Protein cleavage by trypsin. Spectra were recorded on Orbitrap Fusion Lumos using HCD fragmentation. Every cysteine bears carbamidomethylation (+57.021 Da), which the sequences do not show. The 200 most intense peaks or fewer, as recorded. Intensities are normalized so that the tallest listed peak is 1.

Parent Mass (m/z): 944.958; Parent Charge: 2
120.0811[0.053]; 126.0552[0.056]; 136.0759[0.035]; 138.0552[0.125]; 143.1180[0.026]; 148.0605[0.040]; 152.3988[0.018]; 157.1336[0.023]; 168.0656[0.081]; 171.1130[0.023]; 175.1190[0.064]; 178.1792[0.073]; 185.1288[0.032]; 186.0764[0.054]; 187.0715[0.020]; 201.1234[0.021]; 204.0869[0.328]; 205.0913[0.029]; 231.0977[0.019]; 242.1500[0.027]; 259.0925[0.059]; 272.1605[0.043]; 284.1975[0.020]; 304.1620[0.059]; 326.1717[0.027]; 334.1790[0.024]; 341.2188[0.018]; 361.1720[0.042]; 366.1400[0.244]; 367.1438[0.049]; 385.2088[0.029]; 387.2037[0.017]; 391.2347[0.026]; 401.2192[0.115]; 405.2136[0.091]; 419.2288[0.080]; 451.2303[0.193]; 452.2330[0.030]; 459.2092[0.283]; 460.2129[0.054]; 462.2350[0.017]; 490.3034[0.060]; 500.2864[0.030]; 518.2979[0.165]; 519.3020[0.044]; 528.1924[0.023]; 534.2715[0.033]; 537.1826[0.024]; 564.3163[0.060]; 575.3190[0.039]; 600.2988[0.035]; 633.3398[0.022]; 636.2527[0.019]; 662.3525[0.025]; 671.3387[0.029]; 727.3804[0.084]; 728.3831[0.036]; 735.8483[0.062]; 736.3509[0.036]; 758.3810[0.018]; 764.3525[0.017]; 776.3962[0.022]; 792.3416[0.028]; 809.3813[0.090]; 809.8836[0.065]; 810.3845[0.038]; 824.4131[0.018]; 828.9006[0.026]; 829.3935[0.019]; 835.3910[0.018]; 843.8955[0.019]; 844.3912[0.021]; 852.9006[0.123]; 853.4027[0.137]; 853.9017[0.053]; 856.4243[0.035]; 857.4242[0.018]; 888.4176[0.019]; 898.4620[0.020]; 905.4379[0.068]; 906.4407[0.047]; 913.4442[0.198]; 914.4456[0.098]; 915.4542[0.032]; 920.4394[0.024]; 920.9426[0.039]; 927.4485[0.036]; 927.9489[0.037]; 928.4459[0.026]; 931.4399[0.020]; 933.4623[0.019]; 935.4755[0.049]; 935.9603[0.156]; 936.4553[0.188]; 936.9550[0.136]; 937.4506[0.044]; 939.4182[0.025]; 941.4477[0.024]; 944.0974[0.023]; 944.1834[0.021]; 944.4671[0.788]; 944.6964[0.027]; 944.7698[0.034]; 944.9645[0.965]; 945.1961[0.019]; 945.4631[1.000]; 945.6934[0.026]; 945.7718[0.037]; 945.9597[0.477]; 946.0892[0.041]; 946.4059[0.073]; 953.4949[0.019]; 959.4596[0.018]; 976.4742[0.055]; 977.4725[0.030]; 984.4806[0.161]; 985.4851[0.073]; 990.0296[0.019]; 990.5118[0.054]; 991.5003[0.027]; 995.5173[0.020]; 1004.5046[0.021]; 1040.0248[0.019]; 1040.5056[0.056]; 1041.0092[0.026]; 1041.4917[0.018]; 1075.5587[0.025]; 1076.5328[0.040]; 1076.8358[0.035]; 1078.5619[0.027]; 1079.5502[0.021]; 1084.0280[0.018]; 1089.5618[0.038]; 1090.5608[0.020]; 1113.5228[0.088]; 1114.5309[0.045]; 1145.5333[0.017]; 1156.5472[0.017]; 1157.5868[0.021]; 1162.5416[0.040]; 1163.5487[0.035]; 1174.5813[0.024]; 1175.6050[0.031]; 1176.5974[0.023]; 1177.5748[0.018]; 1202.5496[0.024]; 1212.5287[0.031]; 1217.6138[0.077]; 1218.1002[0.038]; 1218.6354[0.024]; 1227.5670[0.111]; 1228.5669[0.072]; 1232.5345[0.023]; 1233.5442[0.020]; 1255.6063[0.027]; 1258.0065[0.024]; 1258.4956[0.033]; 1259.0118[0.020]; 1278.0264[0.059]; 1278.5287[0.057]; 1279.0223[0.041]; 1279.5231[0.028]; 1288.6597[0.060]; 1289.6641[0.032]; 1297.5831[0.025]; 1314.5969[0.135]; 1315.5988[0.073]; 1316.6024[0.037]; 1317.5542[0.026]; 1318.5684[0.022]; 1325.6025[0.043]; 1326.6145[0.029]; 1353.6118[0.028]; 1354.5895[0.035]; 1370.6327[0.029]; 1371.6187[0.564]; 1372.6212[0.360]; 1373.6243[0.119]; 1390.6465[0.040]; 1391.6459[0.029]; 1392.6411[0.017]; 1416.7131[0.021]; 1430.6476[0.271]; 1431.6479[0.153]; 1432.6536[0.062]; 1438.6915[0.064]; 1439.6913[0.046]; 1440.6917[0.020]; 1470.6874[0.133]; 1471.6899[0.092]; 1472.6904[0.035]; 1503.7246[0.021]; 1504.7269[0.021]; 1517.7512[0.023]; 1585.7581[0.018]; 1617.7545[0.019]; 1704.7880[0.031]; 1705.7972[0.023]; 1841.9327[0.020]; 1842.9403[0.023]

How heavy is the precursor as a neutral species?
1887.901 Da, which is the difference m/z − 1.00728 multiplied by 2.

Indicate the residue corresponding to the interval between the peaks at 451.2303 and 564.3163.
Peak-to-peak difference 113.0860; matches leucine or isoleucine (L/I), residue mass 113.0841.

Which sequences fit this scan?
1. AISFVGSNQ(+0.98)AGEYIFER 99%

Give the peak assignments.
120.08 [immonium F], 136.08 [immonium Y], 157.13 [a2], 175.12 [y1], 185.13 [b2], 187.07 [int(GE)], 201.12 [int(IS)], 272.16 [b3], 304.16 [y2], 334.18 [int(SFV)], 391.23 [a4], 401.22 [b4-18], 419.23 [b4], 451.23 [y3], 452.23 [y3+i], 490.30 [a5], 500.29 [b5-18], 518.30 [b5], 519.30 [b5+i], 564.32 [y4], 575.32 [b6], 662.35 [b7], 727.38 [y5], 728.38 [y5+i], 735.85 [y13(2+)], 736.35 [y13(2+)+i], 758.38 [b8-18], 776.40 [b8], 809.38 [y14(2+)], 809.88 [y14(2+)+i], 810.38 [y14(2+)+2i], 843.90 [y15-18(2+)], 844.39 [y15-18(2+)+i], 852.90 [y15(2+)], 853.40 [y15(2+)+i], 853.90 [y15(2+)+2i], 856.42 [y6], 857.42 [y6+i], 888.42 [b9-17], 905.44 [b9], 906.44 [b9+i], 913.44 [y7], 914.45 [y7+i], 915.45 [y7+2i], 935.96 [p-18(2+)], 936.46 [p-18(2+)+i], 936.96 [p-18(2+)+2i], 937.45 [p-18(2+)+3i], 944.96 [p(2+)], 945.46 [p(2+)+i], 945.96 [p(2+)+2i], 976.47 [b10], 977.47 [b10+i], 984.48 [y8], 985.49 [y8+i], 1113.52 [y9], 1114.53 [y9+i], 1162.54 [b12], 1163.55 [b12+i], 1227.57 [y10], 1228.57 [y10+i], 1297.58 [y11-17], 1314.60 [y11], 1315.60 [y11+i], 1316.60 [y11+2i], 1325.60 [b13], 1326.61 [b13+i], 1353.61 [y12-18], 1354.59 [y12-17], 1371.62 [y12], 1372.62 [y12+i], 1373.62 [y12+2i], 1438.69 [b14], 1439.69 [b14+i], 1440.69 [b14+2i], 1470.69 [y13], 1471.69 [y13+i], 1472.69 [y13+2i], 1585.76 [b15], 1617.75 [y14], 1704.79 [y15], 1705.80 [y15+i]